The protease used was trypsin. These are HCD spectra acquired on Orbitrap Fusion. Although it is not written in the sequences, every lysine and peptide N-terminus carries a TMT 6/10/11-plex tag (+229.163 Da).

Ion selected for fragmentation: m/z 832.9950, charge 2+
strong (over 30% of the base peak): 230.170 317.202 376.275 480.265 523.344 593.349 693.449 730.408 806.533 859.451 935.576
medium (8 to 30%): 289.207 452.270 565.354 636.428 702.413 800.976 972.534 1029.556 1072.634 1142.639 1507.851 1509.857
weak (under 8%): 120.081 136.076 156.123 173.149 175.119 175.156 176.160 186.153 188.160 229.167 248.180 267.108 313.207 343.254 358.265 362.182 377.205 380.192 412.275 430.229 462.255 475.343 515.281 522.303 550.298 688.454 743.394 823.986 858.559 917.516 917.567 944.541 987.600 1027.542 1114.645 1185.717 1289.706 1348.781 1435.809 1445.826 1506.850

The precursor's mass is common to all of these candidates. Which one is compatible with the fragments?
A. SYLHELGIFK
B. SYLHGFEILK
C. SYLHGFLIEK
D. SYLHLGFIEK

A
Matched b and y fragment ions: 20 for A, 10 for B, 10 for C and 10 for D.

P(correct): 0.99
Fragment ions: imm F = 120.08, imm Y = 136.08, intact tag = 230.17, internal HE = 267.11, a1 = 289.21, b1 = 317.20, y1-H2O = 358.27, internal LHE-H2O = 362.18, y1 = 376.28, internal LHE = 380.19, b5 2+ = 430.23, a2 = 452.27, b2-H2O = 462.26, b2 = 480.27, b7 2+ = 515.28, y2 = 523.34, a3 = 565.35, b3 = 593.35, y3 = 636.43, y4 = 693.45, a4 = 702.41, b4 = 730.41, y5 = 806.53, precursor-H2O 2+ = 823.99, b5 = 859.45, y6-H2O = 917.57, y6 = 935.58, a6 = 944.54, b6 = 972.53, b7 = 1029.56, y7 = 1072.63, a8 = 1114.65, b8 = 1142.64, y8 = 1185.72, b9 = 1289.71, y9 = 1348.78